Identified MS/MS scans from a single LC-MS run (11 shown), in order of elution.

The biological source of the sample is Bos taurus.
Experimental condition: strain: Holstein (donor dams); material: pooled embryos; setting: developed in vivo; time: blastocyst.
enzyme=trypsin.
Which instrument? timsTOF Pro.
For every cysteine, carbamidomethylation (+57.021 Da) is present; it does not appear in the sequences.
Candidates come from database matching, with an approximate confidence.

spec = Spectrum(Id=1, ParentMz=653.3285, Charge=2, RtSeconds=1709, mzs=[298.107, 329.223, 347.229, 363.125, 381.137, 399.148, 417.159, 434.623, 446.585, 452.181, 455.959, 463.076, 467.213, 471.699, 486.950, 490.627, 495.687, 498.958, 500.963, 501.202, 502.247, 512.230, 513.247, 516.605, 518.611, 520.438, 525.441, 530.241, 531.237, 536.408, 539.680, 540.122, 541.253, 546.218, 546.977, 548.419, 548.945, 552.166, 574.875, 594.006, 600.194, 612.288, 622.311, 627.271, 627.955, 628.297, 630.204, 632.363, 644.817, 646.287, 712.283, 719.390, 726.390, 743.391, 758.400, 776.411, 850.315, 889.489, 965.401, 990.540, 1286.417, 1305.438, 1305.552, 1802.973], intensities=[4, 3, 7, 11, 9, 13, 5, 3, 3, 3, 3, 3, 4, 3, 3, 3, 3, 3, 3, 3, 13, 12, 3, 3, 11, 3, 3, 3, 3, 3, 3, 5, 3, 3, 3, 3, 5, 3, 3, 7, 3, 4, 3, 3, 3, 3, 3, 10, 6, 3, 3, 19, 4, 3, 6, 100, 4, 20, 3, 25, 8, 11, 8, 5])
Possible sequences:
1. EGETIGSGEVTVK - 99%
Elemental formula: C54H92N14O23 | Matched intensity: 54% | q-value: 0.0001 | Source protein: Sulfite oxidase, mitochondrial (SUOX, Q3MHX0)
Fragment annotation: y3 (347.229) | b4-H2O (399.148) | b4 (417.159) | a5 (502.247) | b5-H2O (512.230) | b5 (530.241) | y6 (632.363) | prec-NH3²⁺ (644.817) | y7 (719.390) | y8-H2O (758.400) | y8 (776.411) | y9 (889.489) | y10 (990.540)

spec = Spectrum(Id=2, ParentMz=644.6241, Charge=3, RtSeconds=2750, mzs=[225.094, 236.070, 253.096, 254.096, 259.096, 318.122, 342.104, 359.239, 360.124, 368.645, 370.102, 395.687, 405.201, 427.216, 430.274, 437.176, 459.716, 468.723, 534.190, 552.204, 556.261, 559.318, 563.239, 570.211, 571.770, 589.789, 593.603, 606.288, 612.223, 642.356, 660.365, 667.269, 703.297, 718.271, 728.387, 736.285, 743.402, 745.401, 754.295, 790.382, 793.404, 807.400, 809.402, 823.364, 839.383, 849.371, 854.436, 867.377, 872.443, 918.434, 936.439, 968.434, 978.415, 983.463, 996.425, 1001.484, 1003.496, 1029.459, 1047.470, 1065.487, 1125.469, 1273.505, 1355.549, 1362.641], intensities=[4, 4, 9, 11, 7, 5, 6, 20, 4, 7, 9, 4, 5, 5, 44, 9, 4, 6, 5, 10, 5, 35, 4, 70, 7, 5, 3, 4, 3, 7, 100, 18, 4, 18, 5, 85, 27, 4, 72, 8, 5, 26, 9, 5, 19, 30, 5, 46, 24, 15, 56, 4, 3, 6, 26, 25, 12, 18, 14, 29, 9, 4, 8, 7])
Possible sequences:
1. DHTTDPSLEEM(+15.99)TEAALR - 99%
Elemental formula: C78H126N22O33S | Matched intensity: 85% | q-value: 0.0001
Fragment annotation: a2 (225.094) | b2 (253.096) | y3 (359.239) | b7-H2O²⁺ (368.645) | y7-NH3²⁺ (395.687) | int. PSLE (427.216) | y4 (430.274) | b4-H2O (437.176) | y8-H2O²⁺ (459.716) | y8²⁺ (468.723) | b5-H2O (552.204) | int. PSLEE (556.261) | y5 (559.318) | b10²⁺ (563.239) | b5 (570.211) | y10²⁺ (589.789) | y6-H2O (642.356) | y6 (660.365) | b6 (667.269) | int. PSLEEM(+15.99) (703.297) | b7-H2O (736.285) | y7-CH4SO (743.402) | b7 (754.295) | y7-NH3 (790.382) | y7 (807.400) | a8 (839.383) | b8-H2O (849.371) | b8 (867.377) | y8-CH4SO (872.443) | y8-H2O (918.434) | y8 (936.439) | a9 (968.434) | b9-H2O (978.415) | b9 (996.425) | y9-CH4SO (1001.484) | y9-H2O (1047.470) | y9 (1065.487) | b10 (1125.469) | b12-H2O (1355.549) | y12 (1362.641)

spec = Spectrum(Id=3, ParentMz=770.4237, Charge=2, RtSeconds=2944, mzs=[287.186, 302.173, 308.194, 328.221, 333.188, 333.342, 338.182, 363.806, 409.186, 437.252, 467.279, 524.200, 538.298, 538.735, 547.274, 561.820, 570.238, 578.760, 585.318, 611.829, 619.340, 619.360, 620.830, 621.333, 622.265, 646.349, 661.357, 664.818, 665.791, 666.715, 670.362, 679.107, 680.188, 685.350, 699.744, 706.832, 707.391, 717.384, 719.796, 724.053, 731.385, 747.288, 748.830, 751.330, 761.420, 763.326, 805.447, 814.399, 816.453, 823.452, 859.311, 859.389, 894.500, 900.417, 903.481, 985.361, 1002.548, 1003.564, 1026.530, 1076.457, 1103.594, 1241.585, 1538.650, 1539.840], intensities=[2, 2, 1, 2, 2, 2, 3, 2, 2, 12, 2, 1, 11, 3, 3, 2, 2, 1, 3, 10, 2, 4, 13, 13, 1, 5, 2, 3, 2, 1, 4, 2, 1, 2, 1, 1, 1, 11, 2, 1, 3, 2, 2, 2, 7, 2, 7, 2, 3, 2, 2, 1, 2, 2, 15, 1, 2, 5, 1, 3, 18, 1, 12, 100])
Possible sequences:
1. SLVHTVSVAVVDGTR - 99%
Elemental formula: C66H114N20O22 | Matched intensity: 73% | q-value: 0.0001 | Source protein: A-kinase anchoring protein 12 (AKAP12, A0A3Q1MSB2)
Fragment annotation: y3 (333.188) | int. VHT (338.182) | b4 (437.252) | b5 (538.298) | y5 (547.274) | y12-H2O²⁺ (611.829) | b6-H2O (619.360) | y12²⁺ (620.830) | y12²⁺ iso1 (621.333) | y6 (646.349) | y13-H2O²⁺ (661.357) | y13²⁺ (670.362) | y7 (717.384) | prec-H2O²⁺ (761.420) | b8-H2O (805.447) | y8 (816.453) | b8 (823.452) | b9 (894.500) | y9 (903.481) | y10 (1002.548) | y11 (1103.594) | prec (1539.840)

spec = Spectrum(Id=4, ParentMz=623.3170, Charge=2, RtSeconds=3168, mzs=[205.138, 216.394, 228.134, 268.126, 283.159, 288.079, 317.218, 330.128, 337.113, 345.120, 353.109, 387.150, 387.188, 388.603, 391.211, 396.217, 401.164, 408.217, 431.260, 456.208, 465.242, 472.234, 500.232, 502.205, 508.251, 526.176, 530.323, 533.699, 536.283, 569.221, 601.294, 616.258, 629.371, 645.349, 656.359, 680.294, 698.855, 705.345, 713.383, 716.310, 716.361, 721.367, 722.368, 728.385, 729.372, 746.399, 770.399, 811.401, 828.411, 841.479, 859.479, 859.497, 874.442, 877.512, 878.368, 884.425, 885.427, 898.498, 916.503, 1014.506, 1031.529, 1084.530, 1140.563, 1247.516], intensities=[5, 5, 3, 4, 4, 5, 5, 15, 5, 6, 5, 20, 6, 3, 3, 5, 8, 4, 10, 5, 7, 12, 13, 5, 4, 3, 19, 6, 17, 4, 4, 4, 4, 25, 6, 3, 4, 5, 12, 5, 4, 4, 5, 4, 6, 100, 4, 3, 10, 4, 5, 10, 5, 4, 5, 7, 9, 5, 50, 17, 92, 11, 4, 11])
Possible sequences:
1. DVDGLTDVNLGK - 99%
Elemental formula: C52H88N14O21 | Matched intensity: 61% | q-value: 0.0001 | Source protein: Monofunctional C1-tetrahydrofolate synthase, mitochondrial (MTHFD1L, Q0VCR7)
Fragment annotation: int. NL (228.134) | y3 (317.218) | b3 (330.128) | b4 (387.150) | int. DGLT (387.188) | y4 (431.260) | b5 (500.232) | y5 (530.323) | y6 (645.349) | b7 (716.310) | y7-H2O (728.385) | y7-NH3 (729.372) | y7 (746.399) | y8-H2O (841.479) | y8 (859.497) | y9-H2O (898.498) | y9 (916.503) | y10-NH3 (1014.506) | y10 (1031.529)

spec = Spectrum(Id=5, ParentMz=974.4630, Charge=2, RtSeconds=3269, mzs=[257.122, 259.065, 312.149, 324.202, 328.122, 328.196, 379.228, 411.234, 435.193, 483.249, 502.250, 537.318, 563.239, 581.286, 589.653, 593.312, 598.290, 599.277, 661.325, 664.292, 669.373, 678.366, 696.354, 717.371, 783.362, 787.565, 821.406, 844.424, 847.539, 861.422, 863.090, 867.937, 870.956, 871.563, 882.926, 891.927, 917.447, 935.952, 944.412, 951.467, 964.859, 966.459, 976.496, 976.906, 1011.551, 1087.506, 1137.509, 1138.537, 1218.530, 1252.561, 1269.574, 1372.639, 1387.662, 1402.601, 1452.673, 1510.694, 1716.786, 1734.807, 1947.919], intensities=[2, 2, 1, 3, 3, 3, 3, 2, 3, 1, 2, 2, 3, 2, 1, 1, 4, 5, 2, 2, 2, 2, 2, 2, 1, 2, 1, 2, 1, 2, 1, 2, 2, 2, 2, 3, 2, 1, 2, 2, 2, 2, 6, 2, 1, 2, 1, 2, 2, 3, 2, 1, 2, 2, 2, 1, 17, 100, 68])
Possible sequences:
1. NVPQGTVDEFSGAEQLEK - 90%
Elemental formula: C83H130N22O32 | Matched intensity: 67% | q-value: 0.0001 | Source protein: Xaa-Pro aminopeptidase 2 (XPNPEP2, E1B735)
Fragment annotation: int. PQGTV (483.249) | b7 (696.354) | y6 (717.371) | y8 (861.422) | y17²⁺ (917.447) | b10 (1087.506) | y11 (1252.561) | y13 (1452.673) | y16-H2O (1716.786) | y16 (1734.807) | prec (1947.919)

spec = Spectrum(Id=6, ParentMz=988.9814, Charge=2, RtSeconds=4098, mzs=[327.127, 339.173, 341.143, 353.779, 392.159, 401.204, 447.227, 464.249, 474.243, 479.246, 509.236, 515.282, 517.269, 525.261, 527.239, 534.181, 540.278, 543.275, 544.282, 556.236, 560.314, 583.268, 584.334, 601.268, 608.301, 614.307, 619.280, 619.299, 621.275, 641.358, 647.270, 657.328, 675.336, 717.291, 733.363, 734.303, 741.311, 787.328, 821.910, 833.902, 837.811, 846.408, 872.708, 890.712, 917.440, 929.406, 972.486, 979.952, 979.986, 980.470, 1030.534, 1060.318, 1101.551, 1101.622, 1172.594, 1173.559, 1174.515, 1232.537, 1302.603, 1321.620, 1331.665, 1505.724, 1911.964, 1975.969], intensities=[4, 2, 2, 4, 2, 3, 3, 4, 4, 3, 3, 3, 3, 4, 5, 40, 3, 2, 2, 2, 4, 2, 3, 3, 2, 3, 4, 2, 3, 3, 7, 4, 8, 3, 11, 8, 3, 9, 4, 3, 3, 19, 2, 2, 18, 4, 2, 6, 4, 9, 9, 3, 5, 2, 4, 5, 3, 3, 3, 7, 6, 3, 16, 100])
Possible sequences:
1. (+42.01)-M(+15.99)ETGGLSAAALANGDLGSQR - 90%
Elemental formula: C79H133N25O32S | Matched intensity: 38% | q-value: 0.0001 | Source protein: Tubulin-specific chaperone C (TBCC, Q3SZE9)
Fragment annotation: y4 (447.227) | b5 (534.181) | y5 (560.314) | b6-CH4SO (583.268) | b6 (647.270) | y6-H2O (657.328) | y6 (675.336) | b7 (734.303) | b8-H2O (787.328) | y8 (846.408) | y9 (917.440) | b10-H2O (929.406) | prec-H2O²⁺ (979.952) | prec-NH3²⁺ (980.470) | y10 (1030.534) | y11 (1101.551) | y12 (1172.594) | b14 (1302.603)

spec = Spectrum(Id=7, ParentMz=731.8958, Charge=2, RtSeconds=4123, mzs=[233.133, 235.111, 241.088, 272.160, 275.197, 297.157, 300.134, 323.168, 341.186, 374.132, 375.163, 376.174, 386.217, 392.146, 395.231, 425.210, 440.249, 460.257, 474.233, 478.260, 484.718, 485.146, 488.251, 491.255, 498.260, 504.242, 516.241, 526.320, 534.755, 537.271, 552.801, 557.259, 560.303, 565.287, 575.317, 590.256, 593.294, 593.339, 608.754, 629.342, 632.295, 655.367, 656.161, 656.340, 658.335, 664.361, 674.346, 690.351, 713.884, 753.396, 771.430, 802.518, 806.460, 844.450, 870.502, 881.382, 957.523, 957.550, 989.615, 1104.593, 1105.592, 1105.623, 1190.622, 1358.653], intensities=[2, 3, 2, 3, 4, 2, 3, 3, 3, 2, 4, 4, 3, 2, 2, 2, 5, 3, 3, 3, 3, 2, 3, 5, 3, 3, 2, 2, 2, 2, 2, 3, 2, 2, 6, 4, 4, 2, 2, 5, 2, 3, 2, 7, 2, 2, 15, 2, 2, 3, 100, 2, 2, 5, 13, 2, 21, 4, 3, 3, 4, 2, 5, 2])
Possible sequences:
1. IGTSFSVPVVSDVR - 90%
Elemental formula: C65H107N17O21 | Matched intensity: 55% | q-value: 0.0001 | Source protein: 18S rRNA (pseudouridine(1248)-N1)-methyltransferase (EMG1, F1N532)
Fragment annotation: b3 (272.160) | b4-H2O (341.186) | y7²⁺ (386.217) | b5-H2O (488.251) | y10²⁺ (552.801) | y5 (575.317) | b6 (593.294) | b7-H2O (674.346) | y7 (771.430) | y8 (870.502) | y9 (957.523) | y10 (1104.593) | y10 iso1 (1105.592)

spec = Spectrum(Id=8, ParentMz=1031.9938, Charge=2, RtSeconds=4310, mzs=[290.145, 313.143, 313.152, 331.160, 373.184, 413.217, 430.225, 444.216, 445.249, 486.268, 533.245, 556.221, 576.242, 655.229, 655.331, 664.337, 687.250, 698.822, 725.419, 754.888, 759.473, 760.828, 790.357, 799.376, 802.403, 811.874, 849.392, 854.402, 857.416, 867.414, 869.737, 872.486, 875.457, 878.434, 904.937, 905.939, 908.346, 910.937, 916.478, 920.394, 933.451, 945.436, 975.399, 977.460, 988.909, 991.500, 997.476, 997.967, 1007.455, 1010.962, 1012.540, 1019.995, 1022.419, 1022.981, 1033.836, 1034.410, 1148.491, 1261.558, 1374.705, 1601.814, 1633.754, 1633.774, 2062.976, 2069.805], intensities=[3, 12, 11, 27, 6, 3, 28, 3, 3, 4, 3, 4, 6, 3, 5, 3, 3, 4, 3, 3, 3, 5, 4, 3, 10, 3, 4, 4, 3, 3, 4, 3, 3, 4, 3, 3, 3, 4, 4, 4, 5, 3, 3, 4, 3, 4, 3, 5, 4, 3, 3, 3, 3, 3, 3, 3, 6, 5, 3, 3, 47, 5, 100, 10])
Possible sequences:
1. TTQVPQFILDDCIQNDR - 90%
Elemental formula: C87H139N25O31S | Matched intensity: 57% | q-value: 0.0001 | Source protein: ATP-dependent RNA helicase A (DHX9, Q28141)
Fragment annotation: y2 (290.145) | b3-H2O (313.152) | b3 (331.160) | int. PQF (373.184) | b4 (430.225) | int. PQFI (486.268) | b6 (655.331) | b7 (802.403) | y7 (920.394) | prec-H2O²⁺ (1022.981) | y9 (1148.491) | y10 (1261.558) | y13 (1633.754) | prec (2062.976)

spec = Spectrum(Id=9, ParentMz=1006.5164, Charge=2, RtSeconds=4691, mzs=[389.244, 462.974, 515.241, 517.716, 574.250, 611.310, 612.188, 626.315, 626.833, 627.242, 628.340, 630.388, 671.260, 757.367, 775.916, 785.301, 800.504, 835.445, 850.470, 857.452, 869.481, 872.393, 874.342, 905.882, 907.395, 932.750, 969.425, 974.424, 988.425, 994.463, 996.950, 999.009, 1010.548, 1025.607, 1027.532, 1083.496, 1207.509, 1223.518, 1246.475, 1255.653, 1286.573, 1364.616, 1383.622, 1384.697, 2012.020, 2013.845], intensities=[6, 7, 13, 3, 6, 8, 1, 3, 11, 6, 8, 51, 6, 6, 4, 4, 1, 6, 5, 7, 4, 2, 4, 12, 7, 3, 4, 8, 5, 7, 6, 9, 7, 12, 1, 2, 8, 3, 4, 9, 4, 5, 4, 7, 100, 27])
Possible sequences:
1. ALDGTGLEDDPQAVLQTIR - 90%
Elemental formula: C85H142N24O32 | Matched intensity: 50% | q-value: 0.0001 | Source protein: Sulfhydryl oxidase (QSOX2, E1BBS6)
Fragment annotation: y3 (389.244) | b6 (515.241) | y5 (630.388) | b8 (757.367) | b9 (872.393) | y9 (1025.607) | y11 (1255.653) | b14-H2O (1364.616) | y12 (1384.697) | prec (2012.020)

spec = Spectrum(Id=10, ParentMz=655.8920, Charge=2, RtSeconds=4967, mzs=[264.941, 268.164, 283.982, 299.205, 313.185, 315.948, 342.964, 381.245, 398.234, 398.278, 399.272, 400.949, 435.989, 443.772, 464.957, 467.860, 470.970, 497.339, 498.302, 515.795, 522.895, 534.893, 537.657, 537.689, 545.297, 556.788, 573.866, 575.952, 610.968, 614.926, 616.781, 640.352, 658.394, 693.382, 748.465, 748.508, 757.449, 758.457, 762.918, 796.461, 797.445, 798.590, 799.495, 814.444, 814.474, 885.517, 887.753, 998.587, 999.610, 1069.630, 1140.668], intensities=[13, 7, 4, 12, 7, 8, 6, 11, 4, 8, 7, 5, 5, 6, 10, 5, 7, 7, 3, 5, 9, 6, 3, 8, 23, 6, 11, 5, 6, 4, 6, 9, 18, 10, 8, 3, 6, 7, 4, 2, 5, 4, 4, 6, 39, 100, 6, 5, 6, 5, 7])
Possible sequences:
1. VAAALAGVLADIAR - 99%
Elemental formula: C58H103N17O17 | Matched intensity: 47% | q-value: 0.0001 | Source protein: Arylsulfatase G (ARSG, A0AAA9RT03)
Fragment annotation: b4 (313.185) | y5 (545.297) | y6 (658.394) | b9-H2O (748.465) | y7 (757.449) | y8-H2O (796.461) | y8-NH3 (797.445) | y8 (814.474) | y9 (885.517) | y10 (998.587) | y11 (1069.630) | y12 (1140.668)

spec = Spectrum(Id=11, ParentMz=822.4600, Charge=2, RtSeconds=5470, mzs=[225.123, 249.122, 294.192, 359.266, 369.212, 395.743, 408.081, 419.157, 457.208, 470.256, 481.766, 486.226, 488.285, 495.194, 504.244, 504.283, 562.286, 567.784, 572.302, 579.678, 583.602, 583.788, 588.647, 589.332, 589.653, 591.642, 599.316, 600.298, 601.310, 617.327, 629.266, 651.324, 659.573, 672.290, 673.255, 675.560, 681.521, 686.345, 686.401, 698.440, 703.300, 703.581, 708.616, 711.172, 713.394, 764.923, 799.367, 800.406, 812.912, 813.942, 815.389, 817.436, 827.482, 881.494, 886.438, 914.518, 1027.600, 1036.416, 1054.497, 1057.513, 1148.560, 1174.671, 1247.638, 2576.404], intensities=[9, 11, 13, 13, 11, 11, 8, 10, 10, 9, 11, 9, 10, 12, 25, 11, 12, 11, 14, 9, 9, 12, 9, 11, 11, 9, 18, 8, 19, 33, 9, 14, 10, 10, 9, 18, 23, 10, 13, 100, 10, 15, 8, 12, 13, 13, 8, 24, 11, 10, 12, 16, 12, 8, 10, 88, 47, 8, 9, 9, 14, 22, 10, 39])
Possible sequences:
1. ELINFLSEPEILVK - 90%
Elemental formula: C77H126N16O23 | Matched intensity: 44% | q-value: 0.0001 | Source protein: RAB7A interacting MON1-CCZ1 complex subunit 1 (RIMOC1, E1BBG4)
Fragment annotation: b2-H2O (225.123) | y3 (359.266) | b4 (470.256) | int. LINF (488.285) | a5 (589.332) | b5-H2O (599.316) | b5-NH3 (600.298) | b5 (617.327) | y6 (698.440) | b6-NH3 (713.394) | b7-NH3 (800.406) | prec-NH3²⁺ (813.942) | b7 (817.436) | y7 (827.482) | y8 (914.518) | y9 (1027.600) | y10 (1174.671)